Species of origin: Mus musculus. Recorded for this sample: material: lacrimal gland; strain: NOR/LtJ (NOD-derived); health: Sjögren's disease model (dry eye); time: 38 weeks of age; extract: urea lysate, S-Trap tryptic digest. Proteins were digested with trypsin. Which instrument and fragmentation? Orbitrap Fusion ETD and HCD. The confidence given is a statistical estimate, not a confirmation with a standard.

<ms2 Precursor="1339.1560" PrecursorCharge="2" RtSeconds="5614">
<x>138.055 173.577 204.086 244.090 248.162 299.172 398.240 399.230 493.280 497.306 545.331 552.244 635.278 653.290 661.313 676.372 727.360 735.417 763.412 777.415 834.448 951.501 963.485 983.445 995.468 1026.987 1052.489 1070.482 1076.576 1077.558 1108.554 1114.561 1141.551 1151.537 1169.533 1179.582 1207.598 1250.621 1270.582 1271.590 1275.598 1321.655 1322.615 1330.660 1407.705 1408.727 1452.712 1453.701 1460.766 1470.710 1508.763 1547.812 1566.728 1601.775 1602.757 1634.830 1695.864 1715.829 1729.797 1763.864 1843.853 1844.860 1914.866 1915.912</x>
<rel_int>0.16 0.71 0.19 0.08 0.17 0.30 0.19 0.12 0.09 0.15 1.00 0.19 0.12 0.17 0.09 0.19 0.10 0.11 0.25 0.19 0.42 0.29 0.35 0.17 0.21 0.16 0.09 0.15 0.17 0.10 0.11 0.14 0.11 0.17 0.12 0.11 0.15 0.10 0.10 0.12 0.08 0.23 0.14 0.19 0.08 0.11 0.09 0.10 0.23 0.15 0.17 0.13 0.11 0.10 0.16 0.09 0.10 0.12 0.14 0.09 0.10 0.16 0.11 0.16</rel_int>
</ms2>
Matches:
- GLQVVEHAC(+45.99)SVTSLMLGETMPSITK (0.99)
Calculated monoisotopic mass: 2676.2995 Da
Precursor mass error: -0.8 ppm
Bond coverage: 16 of 24
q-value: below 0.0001
Protein: Methylmalonate-semialdehyde/malonate-semialdehyde dehydrogenase [acylating], mitochondrial (Aldh6a1, Q9EQ20)
Taxon: Mus musculus
Peak assignments: 248.162: y2 | 545.331: y5 | 676.372: y6 | 777.415: y7 | 963.485: y9 | 1076.576: y10 | 1207.598: y11 | 1407.705: y13 | 1508.763: y14 | 1843.853: y17 | 299.172: b3 | 398.240: b4 | 497.306: b5 | 763.412: b7 | 834.448: b8 | 983.445: b9 | 1070.482: b10 | 1169.533: b11 | 1270.582: b12 | 1470.710: b14 | 1601.775: b15 | 1151.537: b11-H2O | 1452.712: b14-H2O | 1453.701: b14-NH3 | 735.417: a7 | 1141.551: a11 | 1330.660: prec-NH3++ | 1271.590: b12 13C | 1844.860: y17 13C